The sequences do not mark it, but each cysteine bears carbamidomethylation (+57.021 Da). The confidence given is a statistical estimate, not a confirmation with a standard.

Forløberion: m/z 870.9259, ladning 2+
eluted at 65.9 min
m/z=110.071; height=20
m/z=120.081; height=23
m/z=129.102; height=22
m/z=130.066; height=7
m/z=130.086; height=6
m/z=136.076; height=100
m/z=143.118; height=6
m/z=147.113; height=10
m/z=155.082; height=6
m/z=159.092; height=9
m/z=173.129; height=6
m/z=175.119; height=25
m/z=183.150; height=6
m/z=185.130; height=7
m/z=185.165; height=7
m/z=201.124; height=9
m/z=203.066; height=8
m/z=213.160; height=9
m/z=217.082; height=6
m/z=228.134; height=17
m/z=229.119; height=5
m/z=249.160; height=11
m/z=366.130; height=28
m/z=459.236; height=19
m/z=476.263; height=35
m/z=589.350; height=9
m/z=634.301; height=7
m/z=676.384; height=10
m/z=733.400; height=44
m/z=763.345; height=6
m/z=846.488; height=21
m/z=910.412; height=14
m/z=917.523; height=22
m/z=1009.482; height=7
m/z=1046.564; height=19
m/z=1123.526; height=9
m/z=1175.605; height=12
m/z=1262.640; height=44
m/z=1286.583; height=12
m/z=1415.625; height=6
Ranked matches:
  SDYISEEALGSLPGFR (confidence 99%)
Modifications: none; Formula: C77H117N19O27; Calculated mass: 1739.8366 Da; Mass error: +0.4 ppm; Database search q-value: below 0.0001; From protein: Glycerophosphocholine cholinephosphodiesterase ENPP6 (ENPP6, G1T2A3); Location: 36-51; Organism: Oryctolagus cuniculus; Stretches of unproven order: S1-D2, P13-F15
Matched peaks: 120.081 = imm F; 136.076 = imm Y; 155.082 = int PG; 173.129 = int IS-28; 175.119 = y1; 185.130 = int AL; 201.124 = int IS; 203.066 = b2; 217.082 = int SE; 366.130 = b3; 459.236 = y4-17; 476.263 = y4; 589.350 = y5; 676.384 = y6; 733.400 = y7; 846.488 = y8; 917.523 = y9; 1046.564 = y10; 1175.605 = y11; 1262.640 = y12
Looks chimeric with: LNVEYNVFEGLECR [z=2] - 228.134 = b2; 634.301 = y5; 763.345 = y6; 910.412 = y7; 1009.482 = y8; 1123.526 = y9; 1286.583 = y10; 1415.625 = y11

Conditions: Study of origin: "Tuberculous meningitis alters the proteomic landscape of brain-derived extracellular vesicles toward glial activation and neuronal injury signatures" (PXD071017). organism=Oryctolagus cuniculus. Brain-derived extracellular vesicles were isolated from young rabbits with tuberculous meningitis (Mycobacterium tuberculosis infection) and from age-matched uninfected controls. Label-free proteomics compared the EV protein content between infected and uninfected animals, with 5 animals per group. The protease used was trypsin. Instrument of acquisition: Orbitrap Exploris 240.